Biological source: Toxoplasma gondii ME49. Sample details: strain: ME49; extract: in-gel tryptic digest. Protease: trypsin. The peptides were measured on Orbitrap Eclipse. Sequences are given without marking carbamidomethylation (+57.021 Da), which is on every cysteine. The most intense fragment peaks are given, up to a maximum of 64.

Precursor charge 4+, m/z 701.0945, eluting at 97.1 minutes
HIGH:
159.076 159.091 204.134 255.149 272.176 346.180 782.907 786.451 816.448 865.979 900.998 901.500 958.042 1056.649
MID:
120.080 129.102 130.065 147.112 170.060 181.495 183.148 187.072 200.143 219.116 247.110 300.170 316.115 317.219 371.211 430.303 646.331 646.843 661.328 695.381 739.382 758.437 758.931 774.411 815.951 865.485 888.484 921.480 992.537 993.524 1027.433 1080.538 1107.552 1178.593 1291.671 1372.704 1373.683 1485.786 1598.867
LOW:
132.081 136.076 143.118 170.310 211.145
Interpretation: DAEAQKPGDDPLSSVLADAFLADRDGK - 99%
Monoisotopic mass: 2800.3515 Da
Precursor error: -0.9 ppm
Share of listed intensity explained: 29%
Bond coverage: 14 of 26
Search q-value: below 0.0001
From protein: Uncharacterized protein (TGME49_243460, S8FA25)
Organism: Toxoplasma gondii
Measured neutral mass: 2800.349 Da
Order not fixed by the main ion series: D1-A2, A4-D10, P11-L12, S14-V15, D18-A19, A22-D23, R24-D25
Fragment annotation: 120.080 -> imm(F), 129.102 -> y1-H2O, 147.112 -> y1, 159.076 -> a2, 159.091 -> y4³⁺, 187.072 -> b2, 204.134 -> y2, 316.115 -> b3, 646.331 -> y12²⁺, 661.328 -> y6, 739.382 -> y14²⁺, 774.411 -> y7, 782.907 -> y15²⁺, 921.480 -> y8, 1027.433 -> b10, 1107.552 -> y10, 1178.593 -> y11, 1291.671 -> y12, 1372.704 -> y13-H2O, 1373.683 -> y13-NH3